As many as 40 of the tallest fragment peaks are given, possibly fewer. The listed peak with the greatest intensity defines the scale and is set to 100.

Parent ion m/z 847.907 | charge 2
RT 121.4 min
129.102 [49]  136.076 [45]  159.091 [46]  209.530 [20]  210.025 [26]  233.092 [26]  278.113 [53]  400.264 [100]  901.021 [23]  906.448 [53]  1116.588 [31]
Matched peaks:
- 400.264: y3
- 906.448: y7
- 1116.588: y9
- 278.113: b2
- 129.102: y1-H2O
- 136.076: immonium Y
- 159.091: immonium W
Peptide call: YNWDPLPMYDPRK
Est. probability: 90%
Modifications: none
Calculated mass: 1693.7923 Da
Bonds covered: 4 of 12
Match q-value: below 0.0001
Measured neutral mass: 1693.799 Da

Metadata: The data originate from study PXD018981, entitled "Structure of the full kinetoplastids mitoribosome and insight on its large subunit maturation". The study covers Leishmania tarentolae and Trypanosoma cruzi cruzi. Protein cleavage by trypsin. How were the spectra acquired? On Q Exactive, using HCD.